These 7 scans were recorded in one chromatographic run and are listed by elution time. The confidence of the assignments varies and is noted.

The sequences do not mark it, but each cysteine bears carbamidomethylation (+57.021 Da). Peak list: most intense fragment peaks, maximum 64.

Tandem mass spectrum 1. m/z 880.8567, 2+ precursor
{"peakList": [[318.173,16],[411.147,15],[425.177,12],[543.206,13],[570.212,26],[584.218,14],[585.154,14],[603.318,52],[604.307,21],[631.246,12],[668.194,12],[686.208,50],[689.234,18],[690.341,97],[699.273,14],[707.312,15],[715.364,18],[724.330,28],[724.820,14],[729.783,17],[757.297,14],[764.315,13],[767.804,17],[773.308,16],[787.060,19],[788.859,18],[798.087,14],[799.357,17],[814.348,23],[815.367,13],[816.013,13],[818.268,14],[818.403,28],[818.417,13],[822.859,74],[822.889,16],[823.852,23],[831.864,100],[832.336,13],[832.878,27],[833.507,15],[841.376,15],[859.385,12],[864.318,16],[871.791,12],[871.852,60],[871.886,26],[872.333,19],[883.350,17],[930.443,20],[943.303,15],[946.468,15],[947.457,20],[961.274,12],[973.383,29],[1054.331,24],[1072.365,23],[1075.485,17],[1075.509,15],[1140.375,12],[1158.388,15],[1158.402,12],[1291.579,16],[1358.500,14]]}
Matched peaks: 318.17 = y4, 603.32 = y7, 690.34 = y8, 818.40 = y9, 946.47 = y10, 1075.51 = y11, 1291.58 = y13, 729.78 = y14++, 773.31 = y15++, 585.15 = b5, 686.21 = b6, 943.30 = b8, 1158.39 = b10, 724.33 = y15-H3PO4++, 764.32 = y15-H2O++, 668.19 = b6-H2O, 973.38 = b9-H3PO4, 1054.33 = b9-NH3, 1140.38 = b10-H2O, 831.86 = p-H3PO4++, 871.85 = p-H2O++, 872.33 = p-NH3++
Peptide matches:
1. SQSS[+79.9663]DTEQQSPTSGGGK: tentative
2. SQS[+79.9663]SDTEQQSPTSGGGK: doubtful
3. S[+79.9663]QSSDTEQQSPTSGGGK: doubtful
Positional isomers that this scan does not fully resolve.

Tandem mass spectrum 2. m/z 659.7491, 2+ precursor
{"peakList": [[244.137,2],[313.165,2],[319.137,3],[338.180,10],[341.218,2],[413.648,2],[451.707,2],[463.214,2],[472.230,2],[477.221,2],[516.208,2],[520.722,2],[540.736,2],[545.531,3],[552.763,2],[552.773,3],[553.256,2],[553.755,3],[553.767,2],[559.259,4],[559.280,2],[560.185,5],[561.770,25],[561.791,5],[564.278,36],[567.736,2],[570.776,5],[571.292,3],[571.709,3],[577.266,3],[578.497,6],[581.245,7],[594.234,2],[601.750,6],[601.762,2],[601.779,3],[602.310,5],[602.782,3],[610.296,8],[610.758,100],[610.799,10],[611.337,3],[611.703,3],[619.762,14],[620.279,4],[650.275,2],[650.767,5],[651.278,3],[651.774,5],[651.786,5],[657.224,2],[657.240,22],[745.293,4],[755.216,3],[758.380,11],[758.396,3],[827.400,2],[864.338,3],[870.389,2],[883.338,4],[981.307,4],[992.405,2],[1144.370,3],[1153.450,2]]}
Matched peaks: 338.18 = y2, 564.28 = y4, 745.29 = y5, 244.14 = b2, 755.22 = b5, 981.31 = b7, 1144.37 = b8, 313.17 = b3-H3PO4, 657.24 = b5-H3PO4, 883.34 = b7-H3PO4, 610.76 = p-H3PO4++
Peptide matches:
1. SRS[+79.9663]YT[+79.9663]PEYR: leaning
2. S[+79.9663]RSYT[+79.9663]PEYR: doubtful
3. SRSY[+79.9663]T[+79.9663]PEYR: doubtful
Positional isomers that this scan does not fully resolve.

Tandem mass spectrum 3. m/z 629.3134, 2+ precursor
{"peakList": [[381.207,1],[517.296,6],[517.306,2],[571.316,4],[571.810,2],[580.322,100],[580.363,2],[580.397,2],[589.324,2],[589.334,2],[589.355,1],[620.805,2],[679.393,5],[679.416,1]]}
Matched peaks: 679.39 = y6, 517.30 = y9++, 580.32 = p-H3PO4++, 620.81 = p-NH3++
Peptide matches:
1. GS[+79.9663]PTRPNPPVR: tentative

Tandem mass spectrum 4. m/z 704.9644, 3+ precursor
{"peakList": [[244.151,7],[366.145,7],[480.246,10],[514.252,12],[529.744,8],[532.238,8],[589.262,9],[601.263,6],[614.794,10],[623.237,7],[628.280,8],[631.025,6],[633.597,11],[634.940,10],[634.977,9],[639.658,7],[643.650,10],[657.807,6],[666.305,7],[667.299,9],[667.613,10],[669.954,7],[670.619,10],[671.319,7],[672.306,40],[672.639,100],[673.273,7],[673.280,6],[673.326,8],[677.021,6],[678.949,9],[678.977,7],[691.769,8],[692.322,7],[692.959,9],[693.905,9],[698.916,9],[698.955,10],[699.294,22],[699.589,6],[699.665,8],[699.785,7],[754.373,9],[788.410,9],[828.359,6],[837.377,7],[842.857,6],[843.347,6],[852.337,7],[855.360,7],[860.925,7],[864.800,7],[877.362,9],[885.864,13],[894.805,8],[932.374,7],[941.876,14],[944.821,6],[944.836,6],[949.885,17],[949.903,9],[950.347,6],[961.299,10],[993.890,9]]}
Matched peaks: 623.24 = y9++, 691.77 = y10++, 885.86 = y14++, 949.89 = y15++, 633.60 = y15+++, 877.36 = y14-NH3++, 672.31 = p-H3PO4+++, 698.96 = p-H2O+++, 699.29 = p-NH3+++
Peptide matches:
1. DVQSSLTHSSRDS[+79.9663]YRS[+79.9663]K: doubtful
2. DVQSSLTHS[+79.9663]SRDS[+79.9663]YRSK: doubtful
3. DVQSSLTHS[+79.9663]SRDSYRS[+79.9663]K: doubtful
4. DVQSSLTHS[+79.9663]S[+79.9663]RDSYRSK: doubtful
Positional isomers that this scan does not fully resolve.

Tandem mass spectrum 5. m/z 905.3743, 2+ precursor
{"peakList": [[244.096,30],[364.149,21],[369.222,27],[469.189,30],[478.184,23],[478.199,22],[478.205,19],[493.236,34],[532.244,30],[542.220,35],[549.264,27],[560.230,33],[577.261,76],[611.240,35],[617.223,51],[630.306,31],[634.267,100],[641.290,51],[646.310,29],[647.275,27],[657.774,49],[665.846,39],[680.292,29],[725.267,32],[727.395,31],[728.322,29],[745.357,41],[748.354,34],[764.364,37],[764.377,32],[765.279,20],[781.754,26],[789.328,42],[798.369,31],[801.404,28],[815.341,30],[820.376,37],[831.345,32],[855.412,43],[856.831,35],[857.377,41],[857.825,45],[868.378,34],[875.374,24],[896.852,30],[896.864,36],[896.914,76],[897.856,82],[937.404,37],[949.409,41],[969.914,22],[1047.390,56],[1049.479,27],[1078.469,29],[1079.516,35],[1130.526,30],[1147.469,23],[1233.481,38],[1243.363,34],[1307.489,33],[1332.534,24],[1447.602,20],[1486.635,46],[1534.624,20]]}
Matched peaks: 617.22 = y5, 1047.39 = y9, 1233.48 = y11, 1332.53 = y12, 364.15 = b3, 478.20 = b4, 577.26 = b5, 1534.62 = b14, 634.27 = y6-H3PO4, 820.38 = y8-H3PO4, 949.41 = y9-H3PO4, 657.77 = y12-H2O++, 560.23 = b5-NH3, 647.28 = b6-NH3, 745.36 = b7-H2O, 875.37 = b8-NH3, 549.26 = a5, 896.86 = p-NH3++
Peptide matches:
1. SFENVSVESVDSSS[+79.9663]EK: tentative
2. SFENVSVESVDS[+79.9663]SSEK: doubtful
3. SFENVSVESVDSS[+79.9663]SEK: doubtful
Positional isomers that this scan does not fully resolve.

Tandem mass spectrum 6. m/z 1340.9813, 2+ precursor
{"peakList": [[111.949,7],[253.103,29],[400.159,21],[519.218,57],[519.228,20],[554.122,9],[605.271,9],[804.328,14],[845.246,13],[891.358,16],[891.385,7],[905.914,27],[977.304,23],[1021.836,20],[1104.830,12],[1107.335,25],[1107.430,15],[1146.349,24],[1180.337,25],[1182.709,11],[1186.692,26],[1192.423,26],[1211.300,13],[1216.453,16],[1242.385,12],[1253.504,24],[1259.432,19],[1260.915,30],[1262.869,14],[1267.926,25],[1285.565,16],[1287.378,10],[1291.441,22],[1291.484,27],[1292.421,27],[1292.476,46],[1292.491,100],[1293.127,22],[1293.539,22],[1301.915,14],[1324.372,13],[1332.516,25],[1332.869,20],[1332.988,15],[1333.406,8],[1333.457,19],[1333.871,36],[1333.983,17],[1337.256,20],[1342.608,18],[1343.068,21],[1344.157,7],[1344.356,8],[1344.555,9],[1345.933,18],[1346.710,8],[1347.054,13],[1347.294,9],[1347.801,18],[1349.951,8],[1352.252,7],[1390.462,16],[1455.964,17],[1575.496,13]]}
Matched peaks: 519.23 = y4, 891.36 = y8, 1107.43 = y10, 400.16 = b3, 845.25 = b6, 1146.35 = b9, 1259.43 = b10, 1267.93 = b22++
Peptide matches:
1. DHFY[+79.9663]SDDDAIEADSEGDAEPCDK: leaning
2. DHFYS[+79.9663]DDDAIEADSEGDAEPCDK: doubtful
Positional isomers that this scan does not fully resolve.

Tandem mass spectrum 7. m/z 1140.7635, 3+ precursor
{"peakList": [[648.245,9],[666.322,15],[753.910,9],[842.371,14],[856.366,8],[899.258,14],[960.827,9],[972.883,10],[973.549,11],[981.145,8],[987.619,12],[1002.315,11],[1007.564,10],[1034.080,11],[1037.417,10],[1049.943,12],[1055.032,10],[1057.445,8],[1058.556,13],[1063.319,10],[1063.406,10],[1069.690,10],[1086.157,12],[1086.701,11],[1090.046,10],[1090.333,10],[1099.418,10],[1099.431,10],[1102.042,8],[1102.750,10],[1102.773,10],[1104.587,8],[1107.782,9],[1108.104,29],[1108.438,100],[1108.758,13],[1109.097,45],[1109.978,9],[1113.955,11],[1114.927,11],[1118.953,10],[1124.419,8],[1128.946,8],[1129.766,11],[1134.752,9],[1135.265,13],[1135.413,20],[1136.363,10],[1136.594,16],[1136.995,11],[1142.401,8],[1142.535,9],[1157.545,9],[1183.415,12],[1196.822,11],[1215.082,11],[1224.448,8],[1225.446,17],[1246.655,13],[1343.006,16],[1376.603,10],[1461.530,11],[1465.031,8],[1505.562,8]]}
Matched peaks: 1057.45 = y9, 1224.45 = y10, 648.25 = y11++, 1108.10 = p-H3PO4+++, 1134.75 = p-H2O+++, 1108.44 = p-H3PO4+++ M+1
Peptide matches:
1. S[+79.9663]PDLSNQNSDQANEEWETAS[+79.9663]ESSDFTSER: doubtful
2. SPDLS[+79.9663]NQNSDQANEEWETAS[+79.9663]ESSDFTSER: doubtful
Positional isomers that this scan does not fully resolve.

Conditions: Biological source: Homo sapiens. Experimental condition: strain: HEK293T; material: cell lysate; extract: TiO2 phosphopeptide enrichment; genotype: GFP only (control). The proteins were cleaved with trypsin.